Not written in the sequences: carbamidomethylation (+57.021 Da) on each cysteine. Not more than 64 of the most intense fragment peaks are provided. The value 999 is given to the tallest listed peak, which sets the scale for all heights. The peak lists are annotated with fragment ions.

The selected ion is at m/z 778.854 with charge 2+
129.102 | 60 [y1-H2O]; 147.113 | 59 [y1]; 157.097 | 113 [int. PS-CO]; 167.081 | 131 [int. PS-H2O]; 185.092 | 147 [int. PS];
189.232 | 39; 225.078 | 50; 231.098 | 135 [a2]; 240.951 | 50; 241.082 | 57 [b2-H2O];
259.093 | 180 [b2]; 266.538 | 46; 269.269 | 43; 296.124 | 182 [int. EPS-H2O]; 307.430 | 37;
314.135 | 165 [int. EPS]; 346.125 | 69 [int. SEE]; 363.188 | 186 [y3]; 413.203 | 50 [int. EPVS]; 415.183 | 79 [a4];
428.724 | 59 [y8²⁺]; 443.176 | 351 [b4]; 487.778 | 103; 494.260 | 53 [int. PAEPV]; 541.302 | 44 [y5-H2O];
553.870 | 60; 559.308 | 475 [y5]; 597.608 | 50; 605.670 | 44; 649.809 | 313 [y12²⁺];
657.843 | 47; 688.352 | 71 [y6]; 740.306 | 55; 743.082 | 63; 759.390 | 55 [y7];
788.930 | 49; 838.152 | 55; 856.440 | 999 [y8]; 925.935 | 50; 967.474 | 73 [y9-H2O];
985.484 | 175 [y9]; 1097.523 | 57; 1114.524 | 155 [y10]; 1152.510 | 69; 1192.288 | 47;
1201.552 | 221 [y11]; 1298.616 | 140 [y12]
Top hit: EEPSEEPAEPVSEK, 99%
Molecular formula: C65H101N15O29
Calculated mass: 1555.6890 Da
Bond coverage: 10 of 13
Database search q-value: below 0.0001
Source protein: Nucleolar protein 58 (LOC113501219, A0A7E5WD37)
Location: 481-494
Neutral mass: 1555.693 Da
Order not shown by the fragments: P10-V11, S12-E13

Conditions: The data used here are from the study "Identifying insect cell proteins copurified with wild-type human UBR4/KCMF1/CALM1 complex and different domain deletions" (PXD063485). The sample originates from Trichoplusia ni. The sample: strain: High Five cells; material: purified recombinant human UBR4/KCMF1/CALM1 complex with copurified insect proteins; extract: HisTrap affinity and size-exclusion purification. The proteins had been digested by trypsin. Note that the data were acquired on Orbitrap Exploris 480 with HCD fragmentation.